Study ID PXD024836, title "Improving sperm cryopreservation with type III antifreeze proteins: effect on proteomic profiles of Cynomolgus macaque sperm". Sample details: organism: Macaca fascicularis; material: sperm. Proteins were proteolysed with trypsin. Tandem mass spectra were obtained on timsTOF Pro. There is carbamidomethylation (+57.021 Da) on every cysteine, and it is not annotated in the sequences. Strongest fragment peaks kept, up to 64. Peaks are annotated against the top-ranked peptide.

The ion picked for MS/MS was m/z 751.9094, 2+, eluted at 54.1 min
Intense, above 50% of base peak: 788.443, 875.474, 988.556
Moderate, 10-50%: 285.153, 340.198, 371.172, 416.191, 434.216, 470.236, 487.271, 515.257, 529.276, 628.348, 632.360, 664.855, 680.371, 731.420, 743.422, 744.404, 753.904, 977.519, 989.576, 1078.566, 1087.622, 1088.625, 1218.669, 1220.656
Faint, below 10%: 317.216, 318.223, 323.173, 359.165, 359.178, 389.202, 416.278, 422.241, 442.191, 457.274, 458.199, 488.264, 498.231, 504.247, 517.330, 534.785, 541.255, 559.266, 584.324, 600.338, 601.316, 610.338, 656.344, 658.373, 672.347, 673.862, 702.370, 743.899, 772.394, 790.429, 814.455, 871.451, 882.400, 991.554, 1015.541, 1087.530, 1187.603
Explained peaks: 317.216 y3, 416.278 y4, 517.330 y5, 632.360 y6, 731.420 y7, 788.443 y8, 875.474 y9, 988.556 y10, 1087.622 y11, 1218.669 y12, 673.862 y13^2, 702.370 y14^2, 285.153 b3, 416.191 b4, 515.257 b5, 628.348 b6, 772.394 b8, 871.451 b9, 1087.530 b11, 601.316 y12-17^2, 664.855 y13-18^2, 498.231 b5-17, 610.338 b6-18, 744.404 a8, 1088.625 y11 iso1
Proposed peptides:
1. VGQMVLSGVDTVLGK	high, 99%
Elemental formula: C65H115N17O21S; Bond coverage: 12 of 14; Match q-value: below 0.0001; Neutral mass: 1501.804 Da